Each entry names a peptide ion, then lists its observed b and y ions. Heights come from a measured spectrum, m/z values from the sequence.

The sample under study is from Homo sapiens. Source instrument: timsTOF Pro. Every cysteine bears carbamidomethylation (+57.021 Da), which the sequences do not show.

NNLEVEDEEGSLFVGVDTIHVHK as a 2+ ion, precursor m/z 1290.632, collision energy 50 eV
[734.431,100] <y6>
[520.299,77] <y4>
[1508.822,69] <y14>
[1005.548,55] <y9>
[849.458,51] <y7>

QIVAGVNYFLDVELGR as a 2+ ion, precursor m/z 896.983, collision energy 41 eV
[682.388,100] <b7>
[474.267,70] <y4>
[1452.748,56] <y13>
[1324.690,53] <y11>
[573.336,52] <y5>
[992.520,45] <b9>
[1381.711,43] <y12>
[1225.621,37] <y10>
[948.515,36] <y8>
[1111.578,36] <y9>
[341.218,34] <b3>
[688.362,29] <y6>

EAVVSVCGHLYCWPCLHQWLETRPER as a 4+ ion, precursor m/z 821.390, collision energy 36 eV
[608.295,100] <b11++>
[861.431,81] <y13++>
[1034.486,76] <y15++>
[676.347,75] <y10++>
[1034.963,70] <b17++>
[812.904,61] <y12++>
[399.224,58] <b4>
[954.470,58] <y14++>
[300.155,55] <b3>
[543.788,24] <y8++>
[658.363,6] <y5>